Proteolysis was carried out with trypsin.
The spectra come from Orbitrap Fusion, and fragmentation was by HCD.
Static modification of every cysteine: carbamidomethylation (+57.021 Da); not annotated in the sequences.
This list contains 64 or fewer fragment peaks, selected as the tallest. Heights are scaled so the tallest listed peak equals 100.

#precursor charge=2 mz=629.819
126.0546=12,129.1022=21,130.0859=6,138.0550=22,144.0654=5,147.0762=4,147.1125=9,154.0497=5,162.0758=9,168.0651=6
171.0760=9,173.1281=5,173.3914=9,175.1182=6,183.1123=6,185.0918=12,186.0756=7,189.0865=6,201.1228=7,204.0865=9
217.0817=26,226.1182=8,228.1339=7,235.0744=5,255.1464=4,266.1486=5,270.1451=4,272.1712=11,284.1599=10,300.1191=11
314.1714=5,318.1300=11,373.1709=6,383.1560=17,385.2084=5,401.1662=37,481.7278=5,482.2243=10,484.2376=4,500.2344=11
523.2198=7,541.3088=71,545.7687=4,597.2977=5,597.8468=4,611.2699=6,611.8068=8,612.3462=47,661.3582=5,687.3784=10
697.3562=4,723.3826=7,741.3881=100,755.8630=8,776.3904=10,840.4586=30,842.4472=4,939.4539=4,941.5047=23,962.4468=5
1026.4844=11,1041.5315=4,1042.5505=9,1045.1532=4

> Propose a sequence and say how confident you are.
1) TDTTVEAPATPR	99%

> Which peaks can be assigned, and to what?
175.1182 -> y1 | 272.1712 -> y2 | 541.3088 -> y5 | 612.3462 -> y6 | 741.3881 -> y7 | 840.4586 -> y8 | 941.5047 -> y9 | 1042.5505 -> y10 | 217.0817 -> b2 | 318.1300 -> b3 | 255.1464 -> y2-NH3 | 723.3826 -> y7-H2O | 300.1191 -> b3-H2O | 401.1662 -> b4-H2O | 500.2344 -> b5-H2O | 189.0865 -> a2 | 173.1281 -> internal-TV-CO | 183.1123 -> internal-TV-H2O | 201.1228 -> internal-TV | 270.1451 -> internal-PAT

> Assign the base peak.
m/z 741.3881 is assigned as y7, that is, the last 7 residues (EAPATPR), charge 1+.

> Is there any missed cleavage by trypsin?
None were missed.